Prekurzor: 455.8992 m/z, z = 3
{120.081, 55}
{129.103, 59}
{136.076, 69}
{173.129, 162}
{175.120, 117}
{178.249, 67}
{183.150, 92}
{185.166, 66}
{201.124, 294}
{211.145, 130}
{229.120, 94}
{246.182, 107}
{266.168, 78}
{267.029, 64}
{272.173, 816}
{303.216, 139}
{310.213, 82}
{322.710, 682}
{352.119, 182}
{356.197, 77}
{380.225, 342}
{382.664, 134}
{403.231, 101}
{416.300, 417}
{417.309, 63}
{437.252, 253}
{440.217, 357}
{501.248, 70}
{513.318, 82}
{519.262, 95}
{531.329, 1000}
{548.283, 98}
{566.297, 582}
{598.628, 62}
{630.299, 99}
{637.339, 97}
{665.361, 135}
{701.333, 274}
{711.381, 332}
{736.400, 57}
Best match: KPM(+15.99)EQAVEYVR
Confidence: confident, 99%
Precursor mass error: -0.0 ppm | Bond coverage: 5 of 10 | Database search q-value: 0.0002 | From protein: Alcohol dehydrogenase 1 (adh-1, Q17334) | Protein positions: 252-262 | Organism: Caenorhabditis elegans | Measured neutral mass: 1364.676 Da
Peak annotations: 136.076: immonium Y | 175.120: y1 | 437.252: y3 | 548.283: y4-H2O | 566.297: y4 | 630.299: b5 | 665.361: y5 | 701.333: b6 | 736.400: y6

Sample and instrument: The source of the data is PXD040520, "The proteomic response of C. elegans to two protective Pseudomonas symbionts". Origin (species): Caenorhabditis elegans. The digest was prepared with trypsin. The mass spectrometer used was Orbitrap Fusion Lumos, with HCD as the fragmentation method.